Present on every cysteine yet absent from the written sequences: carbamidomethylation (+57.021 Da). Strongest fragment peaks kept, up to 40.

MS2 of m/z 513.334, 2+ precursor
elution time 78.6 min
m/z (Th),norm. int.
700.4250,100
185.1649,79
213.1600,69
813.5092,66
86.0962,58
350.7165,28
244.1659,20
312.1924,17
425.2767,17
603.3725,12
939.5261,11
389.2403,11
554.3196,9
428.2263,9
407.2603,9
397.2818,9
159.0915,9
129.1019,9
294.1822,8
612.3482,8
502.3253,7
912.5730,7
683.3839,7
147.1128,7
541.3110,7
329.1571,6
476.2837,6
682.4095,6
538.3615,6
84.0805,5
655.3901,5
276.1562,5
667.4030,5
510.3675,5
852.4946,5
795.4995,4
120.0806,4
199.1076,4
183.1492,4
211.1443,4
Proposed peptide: LVLPTLIEK [99%]
Formula: C49H88N10O13; Monoisotopic mass: 1024.6532 Da; Explained intensity: 82%; Cleavages seen: 8 of 8; From protein: GCN1, putative (TGME49_231480, S8GK91); Protein positions: 2055-2063; Neutral mass: 1024.653 Da
Ions assigned:
84.0805,immonium K-NH3
86.0962,immonium L/I
129.1019,y1-H2O
147.1128,y1
183.1492,int LP-CO
185.1649,a2
199.1076,int PT
211.1443,int LP
213.1600,b2
276.1562,y2
294.1822,int LPT-H2O
312.1924,int LPT
350.7165,y6²⁺
389.2403,y3
407.2603,y7²⁺
425.2767,int LPTL
502.3253,y4
554.3196,int PTLIE
603.3725,y5
682.4095,y6-H2O
700.4250,y6
795.4995,y7-H2O
813.5092,y7
912.5730,y8

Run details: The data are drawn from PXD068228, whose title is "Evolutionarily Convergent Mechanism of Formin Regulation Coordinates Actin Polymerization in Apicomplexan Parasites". Sample species: Toxoplasma gondii ME49. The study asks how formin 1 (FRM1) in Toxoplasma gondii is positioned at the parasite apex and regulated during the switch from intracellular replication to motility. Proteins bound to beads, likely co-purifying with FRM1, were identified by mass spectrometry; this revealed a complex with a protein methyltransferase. Experimental condition: strain: ME49; extract: in-gel tryptic digest. Protease: trypsin. Mass spectrometer used: Orbitrap Eclipse.